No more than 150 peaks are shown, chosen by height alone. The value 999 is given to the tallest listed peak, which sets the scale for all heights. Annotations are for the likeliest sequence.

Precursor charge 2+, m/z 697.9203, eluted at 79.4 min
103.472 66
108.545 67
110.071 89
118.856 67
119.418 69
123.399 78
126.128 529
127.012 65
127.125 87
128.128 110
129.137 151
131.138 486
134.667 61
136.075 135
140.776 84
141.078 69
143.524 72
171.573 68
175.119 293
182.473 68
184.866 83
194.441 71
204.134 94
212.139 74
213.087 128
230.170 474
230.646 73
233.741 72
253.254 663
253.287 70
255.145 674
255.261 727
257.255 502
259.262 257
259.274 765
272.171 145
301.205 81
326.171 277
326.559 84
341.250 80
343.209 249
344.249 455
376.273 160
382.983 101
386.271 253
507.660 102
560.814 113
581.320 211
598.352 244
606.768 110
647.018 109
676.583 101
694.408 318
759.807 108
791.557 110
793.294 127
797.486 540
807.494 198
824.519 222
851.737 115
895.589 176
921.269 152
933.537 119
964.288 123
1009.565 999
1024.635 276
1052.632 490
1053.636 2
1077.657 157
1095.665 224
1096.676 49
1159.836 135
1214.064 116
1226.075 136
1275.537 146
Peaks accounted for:
- 175.119: y1 +R
- 272.171: y2 +P
- 343.209: y3 +A
- 797.486: y7
- 1009.565: y9 +PD
- 386.271: b1 +[TMT6plex]-R
- 598.352: b3 +PD
- 824.519: b5 +IL
- 1052.632: b7 +VE
- 255.145: y2-17
- 581.320: b3-17
- 694.408: b4-17
- 807.494: b5-17
- 1024.635: a7
- 326.171: internal PDI
- 230.170: tag ion
- 126.128: reporter
- 127.125: reporter
- 128.128: reporter
- 129.137: reporter
- 131.138: reporter
- 1053.636: b7+i
Ranking:
1. [TMT6plex]-RPDILVEAPR (confidence 99%)
Chemical formula: C59[13C]4H108N17[15N]O17
Theoretical neutral mass: 1393.8244 Da
Precursor mass error: +1.2 ppm
Share of listed intensity explained: 47%
Cleavages seen: 6 of 9
Neutral mass: 1393.826 Da
Order taken from the database: P2-D3, V6-E7

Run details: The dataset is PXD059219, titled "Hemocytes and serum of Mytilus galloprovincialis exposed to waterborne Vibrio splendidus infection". Species of origin: Mytilus galloprovincialis. The sample: run type: fraction series; material: hemocytes; tmt mix: 5 control and 5 Vibrio splendidus infected pools; fraction: high pH fraction 4. The digestion used trypsin. The peptides were measured on LTQ Orbitrap Elite.